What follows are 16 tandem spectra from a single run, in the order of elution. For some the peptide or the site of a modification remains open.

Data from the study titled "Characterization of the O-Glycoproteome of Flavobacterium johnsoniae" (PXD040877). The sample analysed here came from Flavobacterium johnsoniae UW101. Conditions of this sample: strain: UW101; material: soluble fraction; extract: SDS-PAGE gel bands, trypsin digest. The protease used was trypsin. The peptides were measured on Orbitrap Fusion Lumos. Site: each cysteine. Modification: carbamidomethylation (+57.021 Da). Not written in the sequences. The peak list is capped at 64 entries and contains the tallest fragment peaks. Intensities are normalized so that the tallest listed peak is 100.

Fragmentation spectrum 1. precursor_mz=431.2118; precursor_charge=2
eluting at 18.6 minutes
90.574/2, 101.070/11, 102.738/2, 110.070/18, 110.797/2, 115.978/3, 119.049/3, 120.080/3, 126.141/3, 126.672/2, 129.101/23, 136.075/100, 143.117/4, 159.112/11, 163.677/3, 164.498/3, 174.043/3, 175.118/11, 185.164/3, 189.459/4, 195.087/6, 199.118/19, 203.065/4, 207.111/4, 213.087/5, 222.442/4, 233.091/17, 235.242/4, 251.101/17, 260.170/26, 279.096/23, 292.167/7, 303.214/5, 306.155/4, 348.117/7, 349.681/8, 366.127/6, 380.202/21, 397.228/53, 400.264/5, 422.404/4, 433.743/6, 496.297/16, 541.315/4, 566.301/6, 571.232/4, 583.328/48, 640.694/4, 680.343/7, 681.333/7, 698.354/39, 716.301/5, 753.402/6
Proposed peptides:
  YDSVHGR(+28.03)	50%
  something unlisted	50%
Assigned peaks: y_2 260.170, y_3 397.228, y_4 496.297, y_5 583.328, y_5^2 292.167, y_6 698.354, y_6^2 349.681, b_2 279.096, b_3 366.127, y_3-NH3 380.202, y_5-NH3 566.301, y_6-H2O 680.343, y_6-NH3 681.333, b_3-H2O 348.117, a_2 251.101, int(HG) 195.087, int(DS) 203.065, Imm-H 110.070, Imm-Y 136.075

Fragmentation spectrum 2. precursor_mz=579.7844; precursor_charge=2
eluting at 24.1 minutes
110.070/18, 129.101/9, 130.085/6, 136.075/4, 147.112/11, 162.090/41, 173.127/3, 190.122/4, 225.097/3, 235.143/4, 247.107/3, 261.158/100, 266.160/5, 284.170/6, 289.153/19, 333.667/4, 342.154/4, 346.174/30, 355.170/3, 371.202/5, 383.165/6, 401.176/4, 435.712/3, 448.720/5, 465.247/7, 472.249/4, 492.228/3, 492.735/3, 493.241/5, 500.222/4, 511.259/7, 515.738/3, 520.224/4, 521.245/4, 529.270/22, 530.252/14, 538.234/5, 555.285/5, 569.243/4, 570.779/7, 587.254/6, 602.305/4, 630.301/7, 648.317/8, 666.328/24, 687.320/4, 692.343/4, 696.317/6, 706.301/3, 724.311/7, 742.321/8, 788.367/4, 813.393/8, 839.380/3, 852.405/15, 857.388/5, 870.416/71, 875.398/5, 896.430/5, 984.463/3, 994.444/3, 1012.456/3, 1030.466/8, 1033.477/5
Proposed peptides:
  (+26.02)-VYGFHGTSHK	85%
  something unlisted	15%
Precursor error: -6.5 ppm; Matched intensity: 73%
Assigned peaks: y_1 147.112, y_2 284.170, y_3 371.202, y_4 472.249, y_5 529.270, y_6 666.328, y_6^2 333.667, y_7 813.393, y_8 870.416, y_8^2 435.712, y_9 1033.477, b_2 289.153, b_3 346.174, b_4 493.241, b_5 630.301, b_6 687.320, b_7 788.367, b_8 875.398, b_9 1012.456, y_1-H2O 129.101, y_1-NH3 130.085, y_2-H2O 266.160, y_5-H2O 511.259, y_6-H2O 648.317, y_8-H2O 852.405, b_8-H2O 857.388, b_9-H2O 994.444, a_2 261.158, a_4 465.247, a_5 602.305, a_9 984.463, parent-H2O^2 570.779, int(SH) 225.097, int(GFH) 342.154, int(HGTS) 383.165, Imm-H 110.070, Imm-Y 136.075

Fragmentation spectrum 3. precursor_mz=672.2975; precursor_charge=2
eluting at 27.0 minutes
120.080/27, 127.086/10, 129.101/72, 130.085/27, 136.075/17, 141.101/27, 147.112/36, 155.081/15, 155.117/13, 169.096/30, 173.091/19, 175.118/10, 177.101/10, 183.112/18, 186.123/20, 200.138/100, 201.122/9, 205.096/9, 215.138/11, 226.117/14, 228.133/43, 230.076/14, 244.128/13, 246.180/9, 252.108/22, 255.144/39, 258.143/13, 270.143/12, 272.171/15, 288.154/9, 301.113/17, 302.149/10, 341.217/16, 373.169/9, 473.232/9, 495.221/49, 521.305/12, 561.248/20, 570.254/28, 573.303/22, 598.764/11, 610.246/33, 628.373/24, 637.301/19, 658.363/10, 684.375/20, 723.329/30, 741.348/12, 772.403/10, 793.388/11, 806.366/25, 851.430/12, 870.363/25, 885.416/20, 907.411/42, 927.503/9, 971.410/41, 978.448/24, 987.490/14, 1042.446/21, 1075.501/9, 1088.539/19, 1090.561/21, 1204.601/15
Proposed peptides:
  FGPATM(+15.99)LDGM(+31.99)QK	85%
  something unlisted	15%
Precursor error: -6.9 ppm; Matched intensity: 43%
Assigned peaks: y_1 147.112, y_4 495.221, y_5 610.246, y_6 723.329, y_7 870.363, y_8 971.410, y_9 1042.446, y_10^2 570.254, y_11^2 598.764, b_2 205.096, b_3 302.149, y_1-H2O 129.101, y_1-NH3 130.085, y_2-NH3 258.143, y_7-CH4SO 806.366, y_8-CH4SO 907.411, y_9-CH4SO 978.448, y_10-CH4SO 1075.501, y_10-H2O^2 561.248, a_2 177.101, int(GPA) 226.117, int(PAT) 270.143, Imm-F 120.080

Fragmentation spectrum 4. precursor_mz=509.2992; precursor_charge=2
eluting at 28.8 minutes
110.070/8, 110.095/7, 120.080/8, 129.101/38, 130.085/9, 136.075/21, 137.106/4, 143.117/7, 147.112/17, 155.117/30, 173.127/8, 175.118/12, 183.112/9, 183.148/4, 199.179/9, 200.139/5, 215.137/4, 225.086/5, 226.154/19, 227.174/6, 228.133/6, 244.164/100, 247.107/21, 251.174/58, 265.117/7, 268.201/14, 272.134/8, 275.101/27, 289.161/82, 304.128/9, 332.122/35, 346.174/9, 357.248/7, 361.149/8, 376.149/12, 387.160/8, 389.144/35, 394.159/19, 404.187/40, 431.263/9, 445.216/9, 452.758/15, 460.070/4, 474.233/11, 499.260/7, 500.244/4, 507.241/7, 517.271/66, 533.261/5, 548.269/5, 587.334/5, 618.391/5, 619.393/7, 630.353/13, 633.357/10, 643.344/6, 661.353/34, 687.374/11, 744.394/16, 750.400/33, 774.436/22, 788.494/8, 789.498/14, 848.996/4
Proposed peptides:
  (+26.02)-IKYTEIPK	85%
  something unlisted	15%
Precursor error: -6.7 ppm; Matched intensity: 41%
Assigned peaks: y_1 147.112, y_2 244.164, y_3 357.248, y_5 587.334, y_6 750.400, b_2 268.201, b_3 431.263, b_5 661.353, b_6 774.436, y_1-H2O 129.101, y_1-NH3 130.085, y_2-H2O 226.154, b_2-NH3 251.174, b_5-H2O 643.344, a_5 633.357, int(YTE-H2O) 376.149, int(YTE) 394.159, int(YTEI) 507.241, Imm-Y 136.075

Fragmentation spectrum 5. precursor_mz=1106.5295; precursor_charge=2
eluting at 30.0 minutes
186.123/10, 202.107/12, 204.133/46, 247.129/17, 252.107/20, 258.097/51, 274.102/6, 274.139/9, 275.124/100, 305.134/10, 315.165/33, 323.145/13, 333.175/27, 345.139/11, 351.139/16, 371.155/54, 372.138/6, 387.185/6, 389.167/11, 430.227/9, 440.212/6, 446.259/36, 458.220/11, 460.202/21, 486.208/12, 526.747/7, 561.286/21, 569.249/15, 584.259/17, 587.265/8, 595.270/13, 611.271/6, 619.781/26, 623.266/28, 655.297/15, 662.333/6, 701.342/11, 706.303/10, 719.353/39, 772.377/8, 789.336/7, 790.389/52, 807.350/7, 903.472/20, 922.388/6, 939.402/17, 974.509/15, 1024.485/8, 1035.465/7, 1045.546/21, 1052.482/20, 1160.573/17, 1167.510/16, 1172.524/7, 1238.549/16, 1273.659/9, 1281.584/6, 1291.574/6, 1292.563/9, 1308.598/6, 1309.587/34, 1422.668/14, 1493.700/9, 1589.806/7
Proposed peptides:
  HHNAYTTNLN(+0.98)AAIAGTDLEGK	99%
Precursor error: -5.1 ppm; Matched intensity: 84%
Assigned peaks: y_2 204.133, y_3 333.175, y_4 446.259, y_5 561.286, y_6 662.333, y_7 719.353, y_8 790.389, y_9 903.472, y_10 974.509, y_11 1045.546, y_12 1160.573, y_13 1273.659, y_16 1589.806, b_2 275.124, b_3 389.167, b_4 460.202, b_5 623.266, b_8 939.402, b_9 1052.482, b_10 1167.510, b_10^2 584.259, b_11 1238.549, b_11^2 619.781, b_12 1309.587, b_12^2 655.297, b_13 1422.668, b_14 1493.700, y_2-H2O 186.123, y_3-H2O 315.165, y_7-H2O 701.342, y_8-H2O 772.377, b_3-H2O 371.155, b_3-NH3 372.138, b_6-H2O 706.303, b_7-H2O 807.350, b_9-NH3 1035.465, b_12-H2O 1291.574, b_12-NH3 1292.563, a_2 247.129, a_5 595.270, a_9 1024.485, a_12 1281.584, int(HN) 252.107, int(GTD) 274.102, int(HNA) 323.145, int(AGTD) 345.139, int(GTDL) 387.185, int(TTNL) 430.227, int(HNAY) 486.208

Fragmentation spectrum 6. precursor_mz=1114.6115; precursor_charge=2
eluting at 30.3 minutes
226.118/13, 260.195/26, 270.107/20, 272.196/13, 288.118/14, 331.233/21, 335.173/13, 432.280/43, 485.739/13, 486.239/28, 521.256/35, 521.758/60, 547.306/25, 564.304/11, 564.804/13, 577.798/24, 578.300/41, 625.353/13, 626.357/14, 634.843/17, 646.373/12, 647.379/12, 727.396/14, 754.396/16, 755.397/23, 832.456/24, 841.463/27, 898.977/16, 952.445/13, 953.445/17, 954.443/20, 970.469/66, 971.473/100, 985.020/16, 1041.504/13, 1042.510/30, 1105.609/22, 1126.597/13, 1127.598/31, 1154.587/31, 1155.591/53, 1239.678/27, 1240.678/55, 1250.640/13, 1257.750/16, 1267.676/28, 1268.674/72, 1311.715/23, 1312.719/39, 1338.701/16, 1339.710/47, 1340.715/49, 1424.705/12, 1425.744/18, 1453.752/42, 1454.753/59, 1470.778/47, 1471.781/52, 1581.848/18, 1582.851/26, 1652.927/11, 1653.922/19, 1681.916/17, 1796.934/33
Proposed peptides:
  RAIFHETDALIANKVDTALK as its M+2 isotope	90%
  RAIFHETDALIAN(+0.98)KVDTALK as its M+1 isotope	10%
The 1 Da shift has two readings: isotope or deamidation.
Matched intensity: 56%
Assigned peaks for the leading candidate: y_2 260.195, y_3 331.233, y_4 432.280, y_5 547.306, y_6 646.373, b_5 625.353, b_6 754.396, b_8 970.469, b_9 1041.504, b_10 1154.587, b_10^2 577.798, b_11 1267.676, b_12 1338.701, b_8-NH3 953.445, b_11-NH3 1250.640, a_10 1126.597, a_11 1239.678, int(TDA-H2O) 270.107, int(TDA) 288.118, b_10^2 M+1 578.300, b_5 M+1 626.357, y_6 M+1 647.379, b_6 M+1 755.397, b_8-NH3 M+1 954.443, b_8 M+1 971.473, b_9 M+1 1042.510, a_10 M+1 1127.598, b_10 M+1 1155.591, a_11 M+1 1240.678, b_11 M+1 1268.674, b_12 M+1 1339.710, b_12 M+2 1340.715

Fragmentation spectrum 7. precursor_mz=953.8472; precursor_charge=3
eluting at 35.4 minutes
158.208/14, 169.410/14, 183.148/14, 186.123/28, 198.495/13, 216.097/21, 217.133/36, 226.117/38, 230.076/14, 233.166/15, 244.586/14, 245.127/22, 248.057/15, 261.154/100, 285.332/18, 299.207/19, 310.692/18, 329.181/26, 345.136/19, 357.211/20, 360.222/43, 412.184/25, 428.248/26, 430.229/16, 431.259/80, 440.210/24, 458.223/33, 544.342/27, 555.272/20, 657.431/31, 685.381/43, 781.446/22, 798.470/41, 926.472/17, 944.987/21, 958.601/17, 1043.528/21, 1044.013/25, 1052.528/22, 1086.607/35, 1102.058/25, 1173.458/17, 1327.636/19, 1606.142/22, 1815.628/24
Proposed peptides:
  KVETNIIGKPFSTSN(+0.98)GVDNTVLIAVNK	80%
  something unlisted	20%
Assigned peaks: y_2 261.154, y_3 360.222, y_4 431.259, y_5 544.342, y_6 657.431, y_10 1086.607, b_3 357.211, b_6 685.381, b_7 798.470, b_8^2 428.248, b_18^2 944.987, b_20^2 1052.528, b_21^2 1102.058, b_5-NH3 555.272, b_7-NH3 781.446, b_20-H2O^2 1043.528, b_20-NH3^2 1044.013, int(GK) 186.123, int(TN) 216.097, int(PF-CO) 217.133, int(DN) 230.076, int(PF) 245.127, int(IGK) 299.207, int(TNI) 329.181, int(ETN) 345.136, int(ETNI) 458.223

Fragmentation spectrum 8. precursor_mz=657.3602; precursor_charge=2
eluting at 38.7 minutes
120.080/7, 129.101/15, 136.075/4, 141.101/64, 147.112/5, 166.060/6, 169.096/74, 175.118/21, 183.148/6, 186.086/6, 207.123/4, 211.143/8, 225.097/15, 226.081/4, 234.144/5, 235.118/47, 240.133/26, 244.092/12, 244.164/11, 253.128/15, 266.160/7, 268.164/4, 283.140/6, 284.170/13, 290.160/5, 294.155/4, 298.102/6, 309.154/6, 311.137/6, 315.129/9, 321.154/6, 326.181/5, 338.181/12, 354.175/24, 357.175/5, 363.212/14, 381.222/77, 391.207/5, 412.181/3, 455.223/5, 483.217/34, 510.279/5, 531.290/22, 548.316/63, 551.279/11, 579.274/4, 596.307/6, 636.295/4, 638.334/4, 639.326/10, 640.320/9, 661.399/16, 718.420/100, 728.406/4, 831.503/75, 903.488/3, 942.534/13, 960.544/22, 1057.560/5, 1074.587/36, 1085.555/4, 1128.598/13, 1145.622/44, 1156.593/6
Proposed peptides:
  (+26.02)-AAANELGLPLYR	85%
  something unlisted	15%
Precursor error: -6.2 ppm; Matched intensity: 69%
Assigned peaks: y_1 175.118, y_2 338.181, y_4 548.316, y_5 661.399, y_6 718.420, y_7 831.503, y_8 960.544, y_9 1074.587, y_10 1145.622, b_2 169.096, b_3 240.133, b_4 354.175, b_5 483.217, b_6 596.307, y_2-NH3 321.154, y_4-NH3 531.290, y_8-H2O 942.534, y_9-NH3 1057.560, y_10-NH3 1128.598, b_6-NH3 579.274, b_7-NH3 636.295, a_2 141.101, a_4 326.181, a_5 455.223, int(LP-CO) 183.148, int(AN) 186.086, int(LP) 211.143, int(NE-H2O) 226.081, int(NE) 244.092, int(GLP) 268.164, int(ANE) 315.129, int(NEL) 357.175, Imm-Y 136.075

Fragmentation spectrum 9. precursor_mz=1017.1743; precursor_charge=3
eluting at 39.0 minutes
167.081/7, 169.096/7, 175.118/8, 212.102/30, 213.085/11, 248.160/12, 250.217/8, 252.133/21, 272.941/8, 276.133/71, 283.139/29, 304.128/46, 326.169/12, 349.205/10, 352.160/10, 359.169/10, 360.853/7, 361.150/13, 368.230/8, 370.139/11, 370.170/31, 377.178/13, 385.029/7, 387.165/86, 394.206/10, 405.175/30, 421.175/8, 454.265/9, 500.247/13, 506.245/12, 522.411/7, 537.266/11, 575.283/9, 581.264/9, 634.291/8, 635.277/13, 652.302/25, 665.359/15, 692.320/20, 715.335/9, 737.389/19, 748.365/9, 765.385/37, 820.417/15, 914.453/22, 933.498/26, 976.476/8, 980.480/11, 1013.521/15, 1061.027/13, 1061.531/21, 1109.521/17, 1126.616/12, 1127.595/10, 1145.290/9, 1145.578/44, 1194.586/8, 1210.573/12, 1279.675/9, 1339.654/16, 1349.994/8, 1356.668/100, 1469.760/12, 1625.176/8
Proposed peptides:
  (+26.02)-NYTIGGTPVPGQSPNAIPNPDLKWEETK	40%
  something unlisted	60%
Assigned peaks: y_2 248.160, y_4 506.245, y_5 692.320, y_6 820.417, y_7 933.498, y_9 1145.578, y_11 1356.668, y_12 1469.760, y_19^2 1061.027, b_2 304.128, b_3 405.175, b_5 575.283, y_11-NH3 1339.654, b_3-H2O 387.165, b_4-H2O 500.247, b_7-H2O 715.335, b_12-NH3 1194.586, a_2 276.133, a_3 377.178, int(PN) 212.102, int(PD) 213.085, int(PGQ) 283.139, int(PDL) 326.169, int(PGQS) 370.170, int(PDLK) 454.265, int(PNPDL) 537.266, int(PGQSPN) 581.264, int(PNPDLK) 665.359, y_19^2 M+1 1061.531

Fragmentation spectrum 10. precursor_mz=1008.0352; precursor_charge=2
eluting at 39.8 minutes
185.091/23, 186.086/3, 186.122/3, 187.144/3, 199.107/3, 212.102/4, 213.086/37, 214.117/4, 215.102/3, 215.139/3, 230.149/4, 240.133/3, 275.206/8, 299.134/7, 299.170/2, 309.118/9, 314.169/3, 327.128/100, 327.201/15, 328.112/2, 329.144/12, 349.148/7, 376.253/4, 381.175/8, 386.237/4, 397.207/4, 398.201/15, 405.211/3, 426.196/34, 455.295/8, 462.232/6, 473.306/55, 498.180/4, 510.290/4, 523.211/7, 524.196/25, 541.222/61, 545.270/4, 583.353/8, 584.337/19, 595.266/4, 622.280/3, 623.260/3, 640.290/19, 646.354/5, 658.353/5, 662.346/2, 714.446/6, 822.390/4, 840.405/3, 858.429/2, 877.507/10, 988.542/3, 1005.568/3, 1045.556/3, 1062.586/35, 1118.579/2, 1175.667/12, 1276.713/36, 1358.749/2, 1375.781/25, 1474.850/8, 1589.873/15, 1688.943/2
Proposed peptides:
  (+26.02)-DANVDVVTIGQYLQPTKK	80%
  something unlisted	20%
Assigned peaks: y_2 275.206, y_3 376.253, y_4 473.306, y_6 714.446, y_7 877.507, y_8 1005.568, y_9 1062.586, y_10 1175.667, y_11 1276.713, y_12 1375.781, y_13 1474.850, y_14 1589.873, y_15 1688.943, b_2 213.086, b_3 327.128, b_4 426.196, b_5 541.222, b_6 640.290, b_8 840.405, y_4-H2O 455.295, y_5-H2O 583.353, y_5-NH3 584.337, y_8-NH3 988.542, y_9-NH3 1045.556, y_12-NH3 1358.749, b_3-H2O 309.118, b_5-H2O 523.211, b_5-NH3 524.196, b_6-H2O 622.280, b_6-NH3 623.260, b_8-H2O 822.390, a_2 185.091, a_3 299.134, a_4 398.201, int(AN) 186.086, int(NV-CO) 186.122, int(TI-CO) 187.144, int(PT) 199.107, int(NV) 214.117, int(VD) 215.102, int(TI) 215.139, int(TK) 230.149, int(IGQ) 299.170, int(VDV) 314.169, int(PTK) 327.201, int(NVD) 329.144, int(GQY) 349.148, int(QYL) 405.211, int(IGQY) 462.232

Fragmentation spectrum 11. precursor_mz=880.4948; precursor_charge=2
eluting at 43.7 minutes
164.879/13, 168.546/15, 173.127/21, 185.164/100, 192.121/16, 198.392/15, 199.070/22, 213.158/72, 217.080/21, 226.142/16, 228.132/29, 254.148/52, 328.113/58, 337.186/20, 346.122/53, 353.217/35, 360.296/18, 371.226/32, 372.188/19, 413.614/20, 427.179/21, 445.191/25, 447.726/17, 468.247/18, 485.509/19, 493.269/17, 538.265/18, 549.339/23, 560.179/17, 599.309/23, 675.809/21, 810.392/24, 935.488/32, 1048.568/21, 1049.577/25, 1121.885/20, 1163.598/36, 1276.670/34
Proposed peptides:
  VIASLIDLNTGNVLW(+3.99)K	90%
Precursor error: -7.3 ppm; Matched intensity: 44%
Assigned peaks: y_2 337.186, y_4 549.339, y_8 935.488, y_8^2 468.247, y_9 1048.568, y_10 1163.598, y_11 1276.670, b_2 213.158, b_4 371.226, b_4-H2O 353.217, a_2 185.164, int(TGNV) 372.188, y_9 M+1 1049.577

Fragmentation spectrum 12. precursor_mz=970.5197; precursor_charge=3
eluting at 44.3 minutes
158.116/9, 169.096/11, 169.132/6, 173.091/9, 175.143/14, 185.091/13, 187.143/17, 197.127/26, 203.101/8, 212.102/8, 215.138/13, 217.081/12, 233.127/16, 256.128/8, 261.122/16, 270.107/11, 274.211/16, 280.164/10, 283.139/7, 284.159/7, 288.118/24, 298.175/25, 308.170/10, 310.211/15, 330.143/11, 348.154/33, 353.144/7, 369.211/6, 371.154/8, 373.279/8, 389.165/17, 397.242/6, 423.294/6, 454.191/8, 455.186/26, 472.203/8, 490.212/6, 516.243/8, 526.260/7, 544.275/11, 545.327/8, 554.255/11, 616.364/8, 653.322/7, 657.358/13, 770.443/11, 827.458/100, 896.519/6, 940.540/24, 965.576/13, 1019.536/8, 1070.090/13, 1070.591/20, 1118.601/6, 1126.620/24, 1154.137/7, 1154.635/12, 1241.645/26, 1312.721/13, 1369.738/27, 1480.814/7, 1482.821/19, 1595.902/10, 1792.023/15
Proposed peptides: unknown

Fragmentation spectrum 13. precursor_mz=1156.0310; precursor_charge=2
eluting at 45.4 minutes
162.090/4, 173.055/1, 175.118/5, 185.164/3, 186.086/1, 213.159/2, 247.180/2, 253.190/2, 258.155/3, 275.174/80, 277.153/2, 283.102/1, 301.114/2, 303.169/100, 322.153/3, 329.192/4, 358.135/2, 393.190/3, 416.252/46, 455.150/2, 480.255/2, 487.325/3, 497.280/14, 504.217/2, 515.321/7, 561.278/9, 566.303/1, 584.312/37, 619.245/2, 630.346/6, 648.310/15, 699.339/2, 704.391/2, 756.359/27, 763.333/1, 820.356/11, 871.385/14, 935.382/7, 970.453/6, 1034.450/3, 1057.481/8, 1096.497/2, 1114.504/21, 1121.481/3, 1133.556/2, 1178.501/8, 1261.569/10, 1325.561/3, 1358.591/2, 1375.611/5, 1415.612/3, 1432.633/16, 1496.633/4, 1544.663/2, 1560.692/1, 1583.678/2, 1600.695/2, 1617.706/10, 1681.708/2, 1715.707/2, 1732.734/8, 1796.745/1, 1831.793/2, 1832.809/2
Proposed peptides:
  (+26.02)-YLLVDGQGNFGSVDGDSPAAM(+15.99)R	90%
Precursor error: -4.9 ppm; Matched intensity: 94%
Assigned peaks: y_1 175.118, y_2 322.153, y_3 393.190, y_5 561.278, y_6 648.310, y_7 763.333, y_8 820.356, y_9 935.382, y_10 1034.450, y_11 1121.481, y_12 1178.501, y_13 1325.561, y_15 1496.633, y_17 1681.708, y_18 1796.745, b_2 303.169, b_3 416.252, b_4 515.321, b_5 630.346, b_10 1133.556, y_2-CH4SO 258.155, y_3-CH4SO 329.192, y_5-CH4SO 497.280, y_6-CH4SO 584.312, y_7-CH4SO 699.339, y_8-CH4SO 756.359, y_9-CH4SO 871.385, y_10-CH4SO 970.453, y_11-CH4SO 1057.481, y_12-CH4SO 1114.504, y_13-CH4SO 1261.569, y_14-CH4SO 1375.611, y_15-CH4SO 1432.633, y_16-CH4SO 1560.692, y_17-CH4SO 1617.706, y_18-CH4SO 1732.734, a_1 162.090, a_2 275.174, a_4 487.325, int(DG) 173.055, int(LV-CO) 185.164, int(GQ) 186.086, int(LV) 213.159, int(DGQ) 301.114, int(DGQG) 358.135

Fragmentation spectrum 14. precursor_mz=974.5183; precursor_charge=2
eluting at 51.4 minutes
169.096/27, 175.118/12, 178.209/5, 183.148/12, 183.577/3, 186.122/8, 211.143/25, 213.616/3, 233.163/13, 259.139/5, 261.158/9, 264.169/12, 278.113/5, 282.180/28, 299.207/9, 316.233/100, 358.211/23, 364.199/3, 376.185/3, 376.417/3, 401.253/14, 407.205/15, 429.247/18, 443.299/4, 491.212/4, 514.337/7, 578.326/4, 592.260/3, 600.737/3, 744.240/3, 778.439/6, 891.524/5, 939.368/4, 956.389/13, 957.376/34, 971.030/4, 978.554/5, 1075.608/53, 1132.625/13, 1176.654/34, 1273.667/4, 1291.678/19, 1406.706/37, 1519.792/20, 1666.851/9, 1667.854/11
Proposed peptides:
  APLFIDDTPSLSIFDLR(+28.03)	70%
  something unlisted	30%
Assigned peaks: y_2 316.233, y_4 578.326, y_6 778.439, y_7 891.524, y_8 978.554, y_9 1075.608, y_10 1176.654, y_11 1291.678, y_12 1406.706, y_13 1519.792, y_14 1666.851, b_2 169.096, b_3 282.180, b_4 429.247, y_1-NH3 186.122, y_2-NH3 299.207, y_11-H2O 1273.667, b_3-H2O 264.169, a_4 401.253, int(PL-CO) 183.148, int(PL) 211.143, int(LF-CO) 233.163, int(LF) 261.158, int(PLF) 358.211, int(FID) 376.185, int(FIDD) 491.212, y_14 M+1 1667.854

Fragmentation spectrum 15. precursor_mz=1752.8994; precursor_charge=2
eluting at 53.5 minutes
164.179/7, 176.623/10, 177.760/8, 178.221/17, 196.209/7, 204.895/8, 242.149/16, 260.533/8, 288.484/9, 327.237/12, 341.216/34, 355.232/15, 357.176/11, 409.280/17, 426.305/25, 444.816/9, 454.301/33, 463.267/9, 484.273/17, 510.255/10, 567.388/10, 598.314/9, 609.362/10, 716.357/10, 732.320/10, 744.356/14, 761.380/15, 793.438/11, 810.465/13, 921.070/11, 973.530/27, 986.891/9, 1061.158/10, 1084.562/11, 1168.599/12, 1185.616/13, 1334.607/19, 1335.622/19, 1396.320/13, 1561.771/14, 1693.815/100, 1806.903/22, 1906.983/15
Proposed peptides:
  VLAGILENYQTPEGIVIPEVLRPYCGFDIID as its M+1 isotope	60%
  something unlisted	40%
Assigned peaks: y_14 1693.815, y_15 1806.903, b_4 341.216, b_5 454.301, b_6 567.388, b_8 810.465, b_9 973.530, b_8-NH3 793.438, b_10-NH3 1084.562, b_11-NH3 1185.616, a_5 426.305, int(LAG) 242.149, int(LAGI) 355.232, int(LEN) 357.176

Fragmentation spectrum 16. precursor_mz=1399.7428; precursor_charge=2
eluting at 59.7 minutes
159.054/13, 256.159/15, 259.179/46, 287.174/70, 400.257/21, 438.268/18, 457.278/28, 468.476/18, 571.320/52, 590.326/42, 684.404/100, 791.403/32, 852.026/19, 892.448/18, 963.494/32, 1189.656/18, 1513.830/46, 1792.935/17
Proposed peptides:
  (+26.02)-LFLGNLCLNDVPVQLLATSNPAQFK	40%
  something unlisted	60%
Assigned peaks: y_5 590.326, y_7 791.403, y_8 892.448, y_11 1189.656, y_14 1513.830, b_2 287.174, b_3 400.257, b_4 457.278, b_5 571.320, b_6 684.404, a_2 259.179, int(PVQL) 438.268